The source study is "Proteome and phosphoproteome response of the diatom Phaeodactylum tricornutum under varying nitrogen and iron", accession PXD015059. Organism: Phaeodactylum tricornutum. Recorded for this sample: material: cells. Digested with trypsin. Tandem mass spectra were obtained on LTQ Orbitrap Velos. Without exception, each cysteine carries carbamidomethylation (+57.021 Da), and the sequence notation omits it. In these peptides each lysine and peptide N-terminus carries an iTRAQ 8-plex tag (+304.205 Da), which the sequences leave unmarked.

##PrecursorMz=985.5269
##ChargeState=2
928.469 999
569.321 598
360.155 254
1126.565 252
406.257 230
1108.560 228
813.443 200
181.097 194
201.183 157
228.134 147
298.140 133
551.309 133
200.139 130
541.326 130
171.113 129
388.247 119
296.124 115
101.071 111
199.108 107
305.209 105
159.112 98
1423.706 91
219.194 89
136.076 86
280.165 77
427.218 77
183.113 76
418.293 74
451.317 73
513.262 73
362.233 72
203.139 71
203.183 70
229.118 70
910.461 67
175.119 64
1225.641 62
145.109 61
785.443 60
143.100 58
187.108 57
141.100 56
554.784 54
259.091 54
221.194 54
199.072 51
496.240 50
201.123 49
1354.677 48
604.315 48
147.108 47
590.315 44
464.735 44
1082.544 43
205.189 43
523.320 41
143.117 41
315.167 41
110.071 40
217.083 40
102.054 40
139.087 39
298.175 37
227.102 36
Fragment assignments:
y2	203.139
b1	406.257
b2	569.321
b4	813.443
b5	928.469
b7	1126.565
b8	1225.641
b9	1354.677
b2-H2O	551.309
b5-H2O	910.461
b7-H2O	1108.560
b10-H2O	1423.706
a2	541.326
a4	785.443
internal-VA-CO	143.117
internal-SV-CO	159.112
internal-VA	171.113
internal-PT-H2O	181.097
internal-TV-H2O	183.113
internal-SV	187.108
internal-ES-H2O	199.072
internal-PT	199.108
internal-VQ-CO	200.139
internal-TV	201.123
internal-ES	217.083
internal-VQ	228.134
internal-VE	229.118
internal-PTV-H2O	280.165
internal-PTV	298.175
internal-SVQ	315.167
internal-PFD	360.155
internal-PTVE	427.218
imm. Q	101.071
imm. E	102.054
imm. Y	136.076
tag ion	305.209
Top candidate: TYPFDPTVESVQVAL (firm)
Modified residues: only the fixed ones | Monoisotopic mass: 1969.0351 Da | Precursor error: +2.1 ppm | Backbone bonds with an ion: 8 of 14 | Protein: Uncharacterized protein (PTTT1_LOCUS37588, A0A8J9X4X0) | Protein positions: 157-171 | Observed mass: 1969.039 Da | Termini: one end was not made by the enzyme | Order not fixed by the main ion series: P3-F4, P6-T7, S10-V13, A14-L15